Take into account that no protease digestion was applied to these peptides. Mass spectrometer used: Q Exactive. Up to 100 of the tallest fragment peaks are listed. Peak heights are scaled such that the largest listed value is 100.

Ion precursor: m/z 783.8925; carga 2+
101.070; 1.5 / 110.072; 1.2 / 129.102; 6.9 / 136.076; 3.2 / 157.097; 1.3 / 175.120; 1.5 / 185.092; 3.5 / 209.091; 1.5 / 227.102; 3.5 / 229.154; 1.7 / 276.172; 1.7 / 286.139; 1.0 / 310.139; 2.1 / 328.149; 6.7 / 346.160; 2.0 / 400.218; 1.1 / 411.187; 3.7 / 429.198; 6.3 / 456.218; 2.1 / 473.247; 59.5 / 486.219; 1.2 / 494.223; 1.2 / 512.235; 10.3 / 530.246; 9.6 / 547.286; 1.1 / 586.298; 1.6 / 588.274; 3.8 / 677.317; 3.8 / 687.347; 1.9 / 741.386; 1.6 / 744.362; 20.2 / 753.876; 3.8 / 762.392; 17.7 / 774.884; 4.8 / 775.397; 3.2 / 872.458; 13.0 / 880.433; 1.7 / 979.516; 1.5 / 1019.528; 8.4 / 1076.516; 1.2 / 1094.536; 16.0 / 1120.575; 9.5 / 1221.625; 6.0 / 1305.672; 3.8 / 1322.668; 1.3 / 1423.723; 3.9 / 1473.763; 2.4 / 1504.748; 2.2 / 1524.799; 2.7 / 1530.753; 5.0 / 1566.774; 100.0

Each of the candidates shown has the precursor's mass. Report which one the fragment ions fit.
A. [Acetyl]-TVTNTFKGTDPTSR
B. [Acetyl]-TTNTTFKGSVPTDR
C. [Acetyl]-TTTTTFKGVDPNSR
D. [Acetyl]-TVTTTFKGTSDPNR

[Acetyl]-TTTTTFKGVDPNSR, option C. Series b and y, matched ions: 2 for A, 3 for B, 15 for C and 4 for D.

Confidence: 0.99
Peak identities: 129.102 -> int GV-CO | 157.097 -> int GV | 175.120 -> y1 | 227.102 -> b2-H2O | 276.172 -> int FK | 328.149 -> b3-H2O | 346.160 -> b3 | 400.218 -> int KGVD | 429.198 -> b4-H2O | 456.218 -> y4-NH3 | 473.247 -> y4 | 530.246 -> b5-H2O | 588.274 -> y5 | 677.317 -> b6-H2O | 687.347 -> y6 | 744.362 -> y7 | 774.884 -> precursor-H2O^2 | 872.458 -> y8 | 880.433 -> b8 | 979.516 -> b9 | 1019.528 -> y9 | 1076.516 -> b10-H2O | 1094.536 -> b10 | 1120.575 -> y10 | 1221.625 -> y11 | 1322.668 -> y12 | 1423.723 -> y13 | 1566.774 -> precursor